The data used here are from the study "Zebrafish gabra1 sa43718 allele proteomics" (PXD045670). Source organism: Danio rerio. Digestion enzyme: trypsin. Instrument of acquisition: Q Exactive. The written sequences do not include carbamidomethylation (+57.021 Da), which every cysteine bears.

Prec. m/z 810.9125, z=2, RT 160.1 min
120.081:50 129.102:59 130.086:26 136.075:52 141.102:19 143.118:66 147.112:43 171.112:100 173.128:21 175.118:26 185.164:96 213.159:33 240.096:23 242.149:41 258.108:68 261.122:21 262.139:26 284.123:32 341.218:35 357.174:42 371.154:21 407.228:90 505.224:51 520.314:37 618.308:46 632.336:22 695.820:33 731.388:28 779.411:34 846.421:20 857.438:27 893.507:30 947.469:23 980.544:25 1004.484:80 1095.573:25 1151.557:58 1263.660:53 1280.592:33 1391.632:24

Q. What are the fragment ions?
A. 120.081: F immonium, 129.102: y1-H2O, 130.086: y1-NH3, 147.112: y1, 185.164: a2, 213.159: b2, 240.096: internal QE-H2O, 242.149: internal IQ, 258.108: internal QE, 262.139: y2, 341.218: b3, 357.174: internal LNE, 505.224: y4, 618.308: y5, 695.820: y12-H2O 2+, 731.388: y6, 846.421: y7, 947.469: y8, 1004.484: y9, 1151.557: y10, 1280.592: y11, 1391.632: y12-NH3

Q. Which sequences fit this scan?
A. VIQEFGTDILNEDK
Confidence: very high

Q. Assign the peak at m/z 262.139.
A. The annotation at m/z 262.139 is y2, which stands for the last 2 residues (DK), charge 1+.